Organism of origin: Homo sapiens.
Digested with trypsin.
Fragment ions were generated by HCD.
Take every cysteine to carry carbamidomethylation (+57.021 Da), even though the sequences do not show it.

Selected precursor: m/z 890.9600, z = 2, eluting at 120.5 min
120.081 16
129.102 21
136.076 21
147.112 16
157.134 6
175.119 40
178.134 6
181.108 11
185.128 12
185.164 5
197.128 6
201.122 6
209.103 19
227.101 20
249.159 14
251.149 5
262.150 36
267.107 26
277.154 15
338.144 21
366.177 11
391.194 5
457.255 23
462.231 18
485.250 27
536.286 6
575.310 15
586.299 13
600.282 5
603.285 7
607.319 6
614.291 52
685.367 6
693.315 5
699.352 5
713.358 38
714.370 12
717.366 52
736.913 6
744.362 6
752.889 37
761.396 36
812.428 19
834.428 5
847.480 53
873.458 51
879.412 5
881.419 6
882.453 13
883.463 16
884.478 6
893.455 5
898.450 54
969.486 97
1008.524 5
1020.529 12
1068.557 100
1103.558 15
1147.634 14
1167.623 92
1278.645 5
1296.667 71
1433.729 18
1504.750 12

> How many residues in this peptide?
Residue count: 15.

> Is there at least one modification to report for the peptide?
No modification to report.

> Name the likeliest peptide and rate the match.
* LYAHEVVAHWIAESR 0.99

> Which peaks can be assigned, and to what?
175.12 [y1+]; 262.15 [y2+]; 391.19 [y3+]; 462.23 [y4+]; 575.31 [y5+]; 761.40 [y6+]; 898.45 [y7+]; 969.49 [y8+]; 1068.56 [y9+]; 1167.62 [y10+]; 1296.67 [y11+]; 1433.73 [y12+]; 717.37 [y12++]; 1504.75 [y13+]; 752.89 [y13++]; 277.15 [b2+]; 485.25 [b4+]; 614.29 [b5+]; 713.36 [b6+]; 812.43 [b7+]; 883.46 [b8+]; 1020.53 [b9+]; 744.36 [y6-NH3+]; 881.42 [y7-NH3+]; 1278.65 [y11-H2O+]; 249.16 [a2+]; 457.26 [a4+]; 586.30 [a5+]; 685.37 [a6+]; 882.45 [precursor-NH3++]; 157.13 [int(IA-CO)]; 181.11 [int(AH-CO)]; 185.13 [int(IA)]; 209.10 [int(AH)]; 267.11 [int(HE)]; 338.14 [int(AHE)]; 366.18 [int(HEV)]; 136.08 [imm Y]

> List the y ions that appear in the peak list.
y1, y2, y3, y4, y5, y6, y7, y8, y9, y10, y11, y12 and y13.

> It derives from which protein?
Acyl-CoA dehydrogenase family member 11 (ACAD11, Q709F0), residues 664 to 678.